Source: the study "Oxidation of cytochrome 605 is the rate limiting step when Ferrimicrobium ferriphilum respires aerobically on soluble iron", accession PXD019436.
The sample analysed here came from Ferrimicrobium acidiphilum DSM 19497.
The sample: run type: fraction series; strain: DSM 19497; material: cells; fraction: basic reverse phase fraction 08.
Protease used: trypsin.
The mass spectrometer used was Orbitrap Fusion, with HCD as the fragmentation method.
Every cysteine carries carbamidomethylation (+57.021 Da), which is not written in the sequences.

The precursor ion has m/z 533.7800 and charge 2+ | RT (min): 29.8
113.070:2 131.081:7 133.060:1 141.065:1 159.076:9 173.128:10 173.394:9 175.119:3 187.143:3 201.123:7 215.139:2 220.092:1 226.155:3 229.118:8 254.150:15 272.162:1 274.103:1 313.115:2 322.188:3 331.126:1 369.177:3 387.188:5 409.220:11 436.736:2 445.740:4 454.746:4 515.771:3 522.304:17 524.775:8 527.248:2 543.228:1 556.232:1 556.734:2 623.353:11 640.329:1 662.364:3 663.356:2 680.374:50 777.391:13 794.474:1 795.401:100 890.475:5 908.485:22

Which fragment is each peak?
a(2) at 131.081, b(2)-H2O at 141.065, b(2) at 159.076, int. LS-CO at 173.128, y(1) at 175.119, int. TI-CO at 187.143, int. LS at 201.123, int. TI at 215.139, int. ID at 229.118, b(3)-H2O at 254.150, b(3) at 272.162, int. DGT at 274.103, y(2) at 322.188, b(4)-H2O at 369.177, b(4) at 387.188, y(3) at 409.220, y(8)-H2O++ at 445.740, y(8)++ at 454.746, y(4) at 522.304, parent-H2O++ at 524.775, b(6)-H2O at 527.248, y(5) at 623.353, b(7)-H2O at 640.329, y(6)-H2O at 662.364, y(6) at 680.374, y(7)-H2O at 777.391, y(7) at 795.401, y(8)-H2O at 890.475, y(8) at 908.485

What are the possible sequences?
GTIDGTLSFR
Confidence: high
Close rivals: none found

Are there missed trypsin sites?
Count: 0.